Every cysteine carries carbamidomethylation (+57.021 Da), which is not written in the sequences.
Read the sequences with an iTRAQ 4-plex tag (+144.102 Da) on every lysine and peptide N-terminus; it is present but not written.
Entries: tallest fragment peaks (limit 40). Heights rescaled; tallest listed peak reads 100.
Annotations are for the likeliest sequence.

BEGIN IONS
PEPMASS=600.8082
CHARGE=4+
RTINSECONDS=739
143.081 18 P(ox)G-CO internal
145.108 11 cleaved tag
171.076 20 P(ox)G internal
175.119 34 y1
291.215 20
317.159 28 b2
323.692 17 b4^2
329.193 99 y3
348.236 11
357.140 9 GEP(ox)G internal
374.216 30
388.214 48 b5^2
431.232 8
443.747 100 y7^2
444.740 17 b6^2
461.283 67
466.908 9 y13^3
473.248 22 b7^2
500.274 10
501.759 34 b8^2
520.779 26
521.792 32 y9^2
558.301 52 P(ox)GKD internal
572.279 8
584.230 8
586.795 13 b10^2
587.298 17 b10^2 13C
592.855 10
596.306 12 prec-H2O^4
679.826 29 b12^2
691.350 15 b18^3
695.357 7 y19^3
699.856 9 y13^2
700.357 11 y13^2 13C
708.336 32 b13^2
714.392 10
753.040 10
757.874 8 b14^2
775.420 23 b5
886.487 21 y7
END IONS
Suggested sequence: GDKGEP(ox)GGP(ox)GADGVP(ox)GKDGPR, 75%

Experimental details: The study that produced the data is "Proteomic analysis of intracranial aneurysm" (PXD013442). Material from Homo sapiens was analysed. The sample: material: brain vessel tissue; groups in itraq mix: control and three intracranial aneurysm subgroups (pooled). The peptides come from proteins digested with trypsin. MS2 spectra: HCD, acquired on LTQ Orbitrap.